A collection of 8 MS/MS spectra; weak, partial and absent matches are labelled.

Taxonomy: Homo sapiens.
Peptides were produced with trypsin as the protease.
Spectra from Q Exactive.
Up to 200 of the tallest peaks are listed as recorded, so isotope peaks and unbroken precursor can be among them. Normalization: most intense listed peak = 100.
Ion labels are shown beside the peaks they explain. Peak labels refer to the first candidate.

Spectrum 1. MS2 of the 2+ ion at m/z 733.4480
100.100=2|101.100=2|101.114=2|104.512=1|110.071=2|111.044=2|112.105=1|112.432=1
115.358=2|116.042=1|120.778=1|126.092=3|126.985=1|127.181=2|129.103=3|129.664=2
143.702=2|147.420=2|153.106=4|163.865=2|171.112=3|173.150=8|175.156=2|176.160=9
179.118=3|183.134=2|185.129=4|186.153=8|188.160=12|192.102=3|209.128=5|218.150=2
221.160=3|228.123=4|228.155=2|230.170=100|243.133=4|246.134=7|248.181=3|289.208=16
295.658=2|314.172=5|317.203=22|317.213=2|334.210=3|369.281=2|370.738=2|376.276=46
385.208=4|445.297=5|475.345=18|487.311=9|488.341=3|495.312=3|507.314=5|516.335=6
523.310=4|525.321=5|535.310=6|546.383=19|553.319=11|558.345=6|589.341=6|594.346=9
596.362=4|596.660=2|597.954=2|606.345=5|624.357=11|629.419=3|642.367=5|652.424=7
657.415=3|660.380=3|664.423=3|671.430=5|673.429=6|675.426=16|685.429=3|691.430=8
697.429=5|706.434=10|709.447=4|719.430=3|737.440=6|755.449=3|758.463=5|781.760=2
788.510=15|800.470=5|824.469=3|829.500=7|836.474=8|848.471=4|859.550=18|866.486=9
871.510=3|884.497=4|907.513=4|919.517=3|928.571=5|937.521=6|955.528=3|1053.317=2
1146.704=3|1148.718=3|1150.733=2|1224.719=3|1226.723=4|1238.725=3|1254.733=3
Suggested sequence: no confident match

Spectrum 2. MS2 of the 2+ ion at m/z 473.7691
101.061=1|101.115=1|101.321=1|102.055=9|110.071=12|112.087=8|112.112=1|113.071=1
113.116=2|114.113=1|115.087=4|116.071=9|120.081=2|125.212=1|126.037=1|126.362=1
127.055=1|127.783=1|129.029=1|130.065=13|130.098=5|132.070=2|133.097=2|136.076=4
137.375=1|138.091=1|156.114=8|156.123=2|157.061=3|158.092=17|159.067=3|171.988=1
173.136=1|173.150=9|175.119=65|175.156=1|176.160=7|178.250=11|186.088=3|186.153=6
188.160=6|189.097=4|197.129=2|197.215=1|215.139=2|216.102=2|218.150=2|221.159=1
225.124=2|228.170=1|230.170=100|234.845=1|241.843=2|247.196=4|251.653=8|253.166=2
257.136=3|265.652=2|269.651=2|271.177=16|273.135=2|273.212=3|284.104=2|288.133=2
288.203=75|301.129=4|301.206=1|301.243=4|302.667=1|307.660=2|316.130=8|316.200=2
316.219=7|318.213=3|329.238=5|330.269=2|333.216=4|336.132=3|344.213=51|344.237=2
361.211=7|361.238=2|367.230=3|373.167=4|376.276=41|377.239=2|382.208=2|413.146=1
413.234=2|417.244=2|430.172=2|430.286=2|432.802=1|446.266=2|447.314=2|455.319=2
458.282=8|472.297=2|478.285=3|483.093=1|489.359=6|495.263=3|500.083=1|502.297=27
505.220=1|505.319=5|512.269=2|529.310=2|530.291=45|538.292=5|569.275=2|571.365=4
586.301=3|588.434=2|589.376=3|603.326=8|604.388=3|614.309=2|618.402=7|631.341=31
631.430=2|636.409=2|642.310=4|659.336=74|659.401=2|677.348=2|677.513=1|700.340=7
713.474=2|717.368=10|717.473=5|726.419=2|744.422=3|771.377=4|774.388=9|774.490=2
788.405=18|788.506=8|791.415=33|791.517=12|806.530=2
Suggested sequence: unidentified

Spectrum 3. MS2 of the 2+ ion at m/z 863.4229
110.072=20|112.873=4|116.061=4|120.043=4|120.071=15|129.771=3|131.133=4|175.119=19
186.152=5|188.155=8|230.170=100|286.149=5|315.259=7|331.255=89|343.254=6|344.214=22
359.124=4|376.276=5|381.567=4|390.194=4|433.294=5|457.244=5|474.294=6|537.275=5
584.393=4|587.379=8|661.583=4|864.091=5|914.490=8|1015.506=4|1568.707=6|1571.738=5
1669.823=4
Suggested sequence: no reliable match

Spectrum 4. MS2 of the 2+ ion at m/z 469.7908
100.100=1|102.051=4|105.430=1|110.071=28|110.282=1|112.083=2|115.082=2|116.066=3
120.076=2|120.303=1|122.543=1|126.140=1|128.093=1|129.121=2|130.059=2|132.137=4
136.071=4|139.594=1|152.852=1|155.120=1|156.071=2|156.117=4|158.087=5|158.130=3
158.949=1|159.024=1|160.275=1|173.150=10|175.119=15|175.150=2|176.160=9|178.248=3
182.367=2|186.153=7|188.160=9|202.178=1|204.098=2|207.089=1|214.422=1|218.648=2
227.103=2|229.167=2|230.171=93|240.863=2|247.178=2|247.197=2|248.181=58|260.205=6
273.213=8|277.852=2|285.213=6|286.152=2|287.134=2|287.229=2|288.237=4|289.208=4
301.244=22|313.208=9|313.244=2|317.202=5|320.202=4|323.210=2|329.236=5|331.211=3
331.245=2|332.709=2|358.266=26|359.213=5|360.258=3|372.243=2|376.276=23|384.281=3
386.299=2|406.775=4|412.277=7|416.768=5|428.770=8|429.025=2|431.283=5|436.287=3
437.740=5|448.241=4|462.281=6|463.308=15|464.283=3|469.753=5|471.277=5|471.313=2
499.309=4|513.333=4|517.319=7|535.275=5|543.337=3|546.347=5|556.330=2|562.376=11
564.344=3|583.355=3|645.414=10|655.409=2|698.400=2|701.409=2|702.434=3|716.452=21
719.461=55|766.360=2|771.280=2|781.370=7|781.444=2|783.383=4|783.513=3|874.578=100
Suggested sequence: unassigned

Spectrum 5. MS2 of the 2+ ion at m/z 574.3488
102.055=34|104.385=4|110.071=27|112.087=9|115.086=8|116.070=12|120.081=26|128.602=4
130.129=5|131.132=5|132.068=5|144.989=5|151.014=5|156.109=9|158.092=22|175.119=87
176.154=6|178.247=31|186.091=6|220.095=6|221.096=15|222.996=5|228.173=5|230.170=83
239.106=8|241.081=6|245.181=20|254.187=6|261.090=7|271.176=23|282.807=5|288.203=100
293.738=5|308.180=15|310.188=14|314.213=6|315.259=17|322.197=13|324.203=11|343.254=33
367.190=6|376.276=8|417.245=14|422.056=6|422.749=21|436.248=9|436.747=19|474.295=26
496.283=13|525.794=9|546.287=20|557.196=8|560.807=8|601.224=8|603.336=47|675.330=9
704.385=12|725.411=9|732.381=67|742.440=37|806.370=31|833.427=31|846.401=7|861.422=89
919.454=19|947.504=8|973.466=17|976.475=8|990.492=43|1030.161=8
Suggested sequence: not identified

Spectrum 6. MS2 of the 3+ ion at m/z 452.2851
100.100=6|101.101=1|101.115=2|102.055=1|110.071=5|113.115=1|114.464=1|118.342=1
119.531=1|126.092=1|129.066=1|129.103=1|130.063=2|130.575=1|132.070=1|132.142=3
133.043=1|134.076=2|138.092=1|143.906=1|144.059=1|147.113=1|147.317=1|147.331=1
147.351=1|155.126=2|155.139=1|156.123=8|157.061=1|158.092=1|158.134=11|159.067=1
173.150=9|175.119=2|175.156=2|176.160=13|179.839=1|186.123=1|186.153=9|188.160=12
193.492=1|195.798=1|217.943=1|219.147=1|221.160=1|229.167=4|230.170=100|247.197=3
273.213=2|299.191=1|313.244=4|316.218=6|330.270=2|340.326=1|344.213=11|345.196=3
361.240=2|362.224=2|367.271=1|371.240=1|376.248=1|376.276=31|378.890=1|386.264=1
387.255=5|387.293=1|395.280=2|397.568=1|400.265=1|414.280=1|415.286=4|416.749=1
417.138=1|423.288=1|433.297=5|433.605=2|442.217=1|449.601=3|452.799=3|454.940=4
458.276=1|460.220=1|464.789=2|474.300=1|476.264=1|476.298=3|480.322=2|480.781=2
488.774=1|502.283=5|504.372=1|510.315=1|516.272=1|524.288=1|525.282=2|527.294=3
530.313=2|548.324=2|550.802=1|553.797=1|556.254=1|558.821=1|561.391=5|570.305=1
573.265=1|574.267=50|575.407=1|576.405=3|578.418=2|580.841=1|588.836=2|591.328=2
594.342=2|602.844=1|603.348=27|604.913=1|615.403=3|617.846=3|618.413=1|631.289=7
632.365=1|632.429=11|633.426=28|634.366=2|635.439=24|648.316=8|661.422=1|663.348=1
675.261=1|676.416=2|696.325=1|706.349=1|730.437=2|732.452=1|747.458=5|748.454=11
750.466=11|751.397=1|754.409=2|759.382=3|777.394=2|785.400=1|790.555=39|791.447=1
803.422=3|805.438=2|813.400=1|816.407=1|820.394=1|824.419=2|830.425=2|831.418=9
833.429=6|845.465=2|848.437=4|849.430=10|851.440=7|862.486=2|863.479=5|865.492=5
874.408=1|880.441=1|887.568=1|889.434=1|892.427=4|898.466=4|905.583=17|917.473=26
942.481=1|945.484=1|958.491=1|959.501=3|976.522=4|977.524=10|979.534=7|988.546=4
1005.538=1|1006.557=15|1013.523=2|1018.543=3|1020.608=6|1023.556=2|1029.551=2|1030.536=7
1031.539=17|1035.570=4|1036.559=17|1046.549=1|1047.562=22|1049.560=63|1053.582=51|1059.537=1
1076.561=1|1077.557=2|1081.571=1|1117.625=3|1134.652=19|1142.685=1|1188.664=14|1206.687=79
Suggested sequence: no peptide assigned

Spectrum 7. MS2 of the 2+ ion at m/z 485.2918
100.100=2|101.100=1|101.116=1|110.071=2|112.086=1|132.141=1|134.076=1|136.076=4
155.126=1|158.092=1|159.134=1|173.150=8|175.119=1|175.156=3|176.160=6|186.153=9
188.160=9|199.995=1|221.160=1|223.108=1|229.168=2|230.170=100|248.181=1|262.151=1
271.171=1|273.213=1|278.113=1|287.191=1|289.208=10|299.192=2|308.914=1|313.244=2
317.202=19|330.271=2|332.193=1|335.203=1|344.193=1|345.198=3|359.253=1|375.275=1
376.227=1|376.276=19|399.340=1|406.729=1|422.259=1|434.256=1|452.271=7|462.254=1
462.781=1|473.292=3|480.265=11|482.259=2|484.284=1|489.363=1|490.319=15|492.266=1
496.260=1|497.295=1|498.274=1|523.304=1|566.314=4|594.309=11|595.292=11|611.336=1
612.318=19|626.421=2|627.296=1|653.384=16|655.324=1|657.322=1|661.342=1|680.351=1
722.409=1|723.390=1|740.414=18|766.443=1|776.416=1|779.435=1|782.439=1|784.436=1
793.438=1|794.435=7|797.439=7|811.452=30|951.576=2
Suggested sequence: unknown

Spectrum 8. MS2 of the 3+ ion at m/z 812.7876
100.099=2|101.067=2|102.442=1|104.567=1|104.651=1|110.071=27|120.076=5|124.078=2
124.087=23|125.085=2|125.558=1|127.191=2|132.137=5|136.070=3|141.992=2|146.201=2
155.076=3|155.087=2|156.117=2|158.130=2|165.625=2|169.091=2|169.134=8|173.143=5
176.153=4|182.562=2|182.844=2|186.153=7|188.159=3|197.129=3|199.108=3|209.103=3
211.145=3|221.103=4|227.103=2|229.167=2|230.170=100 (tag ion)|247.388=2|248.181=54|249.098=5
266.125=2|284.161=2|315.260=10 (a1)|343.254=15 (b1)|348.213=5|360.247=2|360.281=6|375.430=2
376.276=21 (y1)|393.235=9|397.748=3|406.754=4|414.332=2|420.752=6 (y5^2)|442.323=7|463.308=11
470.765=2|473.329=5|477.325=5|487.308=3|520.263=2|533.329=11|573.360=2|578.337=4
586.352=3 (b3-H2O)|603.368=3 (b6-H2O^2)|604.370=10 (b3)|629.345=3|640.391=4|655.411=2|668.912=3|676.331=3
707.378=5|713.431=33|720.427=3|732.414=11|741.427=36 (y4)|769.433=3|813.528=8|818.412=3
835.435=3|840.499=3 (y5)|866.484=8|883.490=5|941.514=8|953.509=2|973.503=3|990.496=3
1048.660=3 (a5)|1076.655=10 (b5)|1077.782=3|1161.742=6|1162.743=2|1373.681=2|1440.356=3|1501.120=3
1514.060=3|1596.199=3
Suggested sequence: [+229.1629]-INFK[+229.1629]DFC[+57.0215]RGVFAM[+15.9949]K[+229.1629]
P(correct): 40%